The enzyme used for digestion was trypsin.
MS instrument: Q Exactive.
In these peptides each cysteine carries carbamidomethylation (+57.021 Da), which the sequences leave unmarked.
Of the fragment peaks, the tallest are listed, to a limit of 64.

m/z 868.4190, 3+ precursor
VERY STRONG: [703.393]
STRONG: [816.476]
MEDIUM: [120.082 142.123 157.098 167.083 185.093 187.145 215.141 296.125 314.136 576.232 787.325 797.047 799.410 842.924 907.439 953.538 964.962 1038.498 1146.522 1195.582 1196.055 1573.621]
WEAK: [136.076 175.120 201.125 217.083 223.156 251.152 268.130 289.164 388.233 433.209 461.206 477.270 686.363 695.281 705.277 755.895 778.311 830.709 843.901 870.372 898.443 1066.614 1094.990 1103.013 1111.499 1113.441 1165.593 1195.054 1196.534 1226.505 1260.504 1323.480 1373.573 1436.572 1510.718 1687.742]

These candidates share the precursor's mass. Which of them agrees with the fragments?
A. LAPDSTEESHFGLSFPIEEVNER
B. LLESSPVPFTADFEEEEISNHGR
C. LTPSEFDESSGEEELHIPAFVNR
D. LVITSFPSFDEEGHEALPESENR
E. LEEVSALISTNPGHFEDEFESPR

Answer: C

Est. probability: 99%
Peak identities:
120.082: imm(F)
157.098: internal-PS-CO
167.083: internal-PS-H2O
175.120: y1+
185.093: internal-PS
187.145: a2+
215.141: b2+
217.083: internal-SE
223.156: internal-LH-CO
251.152: internal-LH
289.164: y2+
296.125: internal-PSE-H2O
314.136: internal-PSE
388.233: y3+
461.206: internal-PSEF
477.270: y8++
576.232: internal-PSEFD
686.363: y6-NH3+
703.393: y6+
705.277: internal-PSEFDE
755.895: y13++
797.047: y21+++
799.410: y14++
816.476: y7+
842.924: y15++
898.443: y16-H2O++
907.439: y16++
953.538: y8+
964.962: y17++
1038.498: y18++
1066.614: y9+
1103.013: y19++
1146.522: y20++
1195.054: y21++